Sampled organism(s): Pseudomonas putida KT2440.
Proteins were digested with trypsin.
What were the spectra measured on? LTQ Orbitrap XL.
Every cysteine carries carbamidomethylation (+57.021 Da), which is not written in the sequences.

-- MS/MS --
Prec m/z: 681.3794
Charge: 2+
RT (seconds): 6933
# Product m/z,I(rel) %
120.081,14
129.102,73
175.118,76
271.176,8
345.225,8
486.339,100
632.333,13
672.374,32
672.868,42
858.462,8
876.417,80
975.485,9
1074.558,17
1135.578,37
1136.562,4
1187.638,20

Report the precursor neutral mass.
With 1.00728 as the proton mass, (m/z − 1.00728) × 2 = 1360.744 Da.

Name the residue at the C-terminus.
Arginine, R.

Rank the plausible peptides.
LSFRQEDVVIR - 99%

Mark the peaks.
- 486.339: y4
- 876.417: b7
- 175.118: y1
- 672.868: prec-NH3²⁺
- 672.374: prec-H2O²⁺
- 1187.638: b10
- 1074.558: b9
- 120.081: immonium F
- 975.485: b8
- 271.176: y2-NH3
- 858.462: y7

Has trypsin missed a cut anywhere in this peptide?
Missed after R4; count 1.